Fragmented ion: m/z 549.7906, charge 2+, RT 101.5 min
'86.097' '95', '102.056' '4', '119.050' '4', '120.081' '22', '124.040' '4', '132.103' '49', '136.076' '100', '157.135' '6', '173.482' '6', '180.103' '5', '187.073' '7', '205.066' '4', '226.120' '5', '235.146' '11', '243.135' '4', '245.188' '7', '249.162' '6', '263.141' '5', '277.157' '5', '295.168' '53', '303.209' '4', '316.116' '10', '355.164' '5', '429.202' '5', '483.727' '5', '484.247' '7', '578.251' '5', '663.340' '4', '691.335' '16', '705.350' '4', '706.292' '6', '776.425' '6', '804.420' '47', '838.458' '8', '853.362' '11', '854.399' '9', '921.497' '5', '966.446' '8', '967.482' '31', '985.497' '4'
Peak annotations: 132.103 = y1 +L, 295.168 = y2 +Y, 263.141 = b2 +YV, 578.251 = b5 +GEE, 691.335 = b6 +L, 804.420 = b7 +I, 967.482 = b8 +Y, 277.157 = y2-18, 235.146 = a2, 663.340 = a6, 776.425 = a7, 187.073 = GE internal, 243.135 = EL internal, 316.116 = GEE internal, 429.202 = GEEL internal, 86.097 = imm L/I, 102.056 = imm E, 136.076 = imm Y
Top hit: YVGEELIYL, firm
Modified residues: none; Monoisotopic mass: 1097.5645 Da; Intensity explained: 75%; Bonds covered: 5 of 8; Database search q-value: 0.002; From protein: Cysteine protease ATG4B (ATG4B, Q9Y4P1); Taxon: Homo sapiens; Neutral mass: 1097.567 Da; Residues whose order the peaks leave open: Y1-V2, G3-E5

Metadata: The sample derives from Homo sapiens. Sample details: run type: fraction series; strain: SK-N-MC expressing HLA-A*02:01; material: cells; health: Ewing sarcoma; treatment: interferon gamma; dose: 100 IU/mL; time: 24 h; extract: HLA class I peptides (bb7.2 immunoprecipitation); fraction: 3. Prep note: protease digestion skipped. The measurements used Orbitrap Fusion as the mass spectrometer and HCD for fragmentation.